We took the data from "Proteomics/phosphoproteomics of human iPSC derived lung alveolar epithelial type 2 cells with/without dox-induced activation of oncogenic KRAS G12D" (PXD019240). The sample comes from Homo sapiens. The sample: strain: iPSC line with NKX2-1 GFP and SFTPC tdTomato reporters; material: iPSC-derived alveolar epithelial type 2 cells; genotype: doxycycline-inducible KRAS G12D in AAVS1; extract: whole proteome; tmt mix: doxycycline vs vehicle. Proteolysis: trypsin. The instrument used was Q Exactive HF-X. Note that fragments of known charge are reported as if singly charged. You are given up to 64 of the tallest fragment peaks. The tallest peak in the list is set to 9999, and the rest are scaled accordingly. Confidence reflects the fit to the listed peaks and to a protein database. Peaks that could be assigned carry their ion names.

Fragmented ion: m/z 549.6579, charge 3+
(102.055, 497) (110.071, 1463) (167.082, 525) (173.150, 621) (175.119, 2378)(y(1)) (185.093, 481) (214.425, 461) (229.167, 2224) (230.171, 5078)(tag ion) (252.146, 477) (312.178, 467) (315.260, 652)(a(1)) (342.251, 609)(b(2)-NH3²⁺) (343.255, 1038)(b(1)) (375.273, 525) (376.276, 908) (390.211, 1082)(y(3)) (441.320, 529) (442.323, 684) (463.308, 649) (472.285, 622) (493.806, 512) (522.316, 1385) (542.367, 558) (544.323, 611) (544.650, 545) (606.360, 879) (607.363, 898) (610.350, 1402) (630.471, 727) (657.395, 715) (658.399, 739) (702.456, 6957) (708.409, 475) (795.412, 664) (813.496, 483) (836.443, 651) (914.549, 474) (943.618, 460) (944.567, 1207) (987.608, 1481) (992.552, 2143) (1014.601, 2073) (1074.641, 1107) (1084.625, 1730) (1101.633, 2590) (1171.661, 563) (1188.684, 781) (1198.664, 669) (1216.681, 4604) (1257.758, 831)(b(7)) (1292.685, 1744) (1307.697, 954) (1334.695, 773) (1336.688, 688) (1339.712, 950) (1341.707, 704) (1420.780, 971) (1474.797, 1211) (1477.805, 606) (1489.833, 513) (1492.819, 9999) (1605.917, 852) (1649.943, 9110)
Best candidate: (tmt)-LK(tmt)NQVTDTNR 85% or none of these 15%
Modified residues: a TMT 6/10/11-plex tag on the N-terminus and a TMT 6/10/11-plex tag on K2
Elemental formula: C64[13C]8H125N19[15N]2O22
Calculated mass: 1645.9517 Da
Mass error: +0.1 ppm
Explained intensity: 13%
Bond coverage: 3 of 9
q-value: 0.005
Order not shown by the fragments: K2-D7, T8-N9